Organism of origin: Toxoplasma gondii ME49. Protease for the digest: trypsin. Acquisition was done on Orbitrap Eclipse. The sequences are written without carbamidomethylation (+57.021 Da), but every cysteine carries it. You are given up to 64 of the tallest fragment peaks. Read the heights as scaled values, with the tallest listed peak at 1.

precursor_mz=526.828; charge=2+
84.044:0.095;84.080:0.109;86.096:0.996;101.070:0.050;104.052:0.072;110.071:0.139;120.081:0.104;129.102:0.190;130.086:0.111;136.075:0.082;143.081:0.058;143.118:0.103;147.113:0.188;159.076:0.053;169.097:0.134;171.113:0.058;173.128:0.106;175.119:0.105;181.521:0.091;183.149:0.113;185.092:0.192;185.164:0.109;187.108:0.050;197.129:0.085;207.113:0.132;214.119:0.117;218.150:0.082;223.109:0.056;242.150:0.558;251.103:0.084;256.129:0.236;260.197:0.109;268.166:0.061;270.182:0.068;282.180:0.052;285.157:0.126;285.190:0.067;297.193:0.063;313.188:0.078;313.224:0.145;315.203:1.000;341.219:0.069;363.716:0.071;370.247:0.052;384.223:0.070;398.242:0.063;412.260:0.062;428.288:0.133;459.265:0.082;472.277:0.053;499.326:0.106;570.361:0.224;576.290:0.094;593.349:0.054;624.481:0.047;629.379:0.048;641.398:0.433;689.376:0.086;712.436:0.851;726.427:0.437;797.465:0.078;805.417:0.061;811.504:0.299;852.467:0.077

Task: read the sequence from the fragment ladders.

The 2+ precursor ion, m/z 526.828, has neutral mass 1051.641 Da.

y series | from C-terminus | start H2O + H+ (19.018):
y1 147.113: +128.095 = K
y2 218.150: +71.037 = A
y3 315.203: +97.053 = P
y4 428.288: +113.085 = L/I
y5 499.326: +71.038 = A
y6 570.361: +71.035 = A
y7 641.398: +71.037 = A
y8 712.436: +71.038 = A
y9 811.504: +99.068 = V
Between the last y ion and the whole peptide (MH+): 241.14 = a gap that could be L/I + Q

The b-ion series, read from the N-terminus, with a start of 1.007 (one proton):
b? 242.150: +241.143 = a gap that could be L/I + Q
b? 341.219: +99.069 = V
b? 412.260: +71.041 = A

The steps fix <gap 241.143>VAAAALPAK, where a mass stands for residues that they leave open. L is written for L/I.

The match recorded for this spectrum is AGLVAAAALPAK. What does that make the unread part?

The gap of 241.143 is AGL, calculated 241.143.
The whole peptide comes to 1051.639 Da, against 1051.641 measured.

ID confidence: near certain, 99%
Annotated peaks: 84.080 is immonium K-NH3, 86.096 is immonium L/I, 101.070 is a2, 129.102 is y1-H2O, 130.086 is y1-NH3, 143.081 is int. AA, 143.118 is int. GL-CO, 147.113 is y1, 169.097 is int. PA, 171.113 is int. GL, 214.119 is int. AAA, 218.150 is y2, 242.150 is b3, 270.182 is int. GLV, 282.180 is int. ALP, 285.157 is int. AAAA, 297.193 is y3-H2O, 313.188 is int. VAAA, 313.224 is a4, 315.203 is y3, 341.219 is b4, 412.260 is b5, 428.288 is y4, 499.326 is y5, 570.361 is y6, 641.398 is y7, 712.436 is y8, 811.504 is y9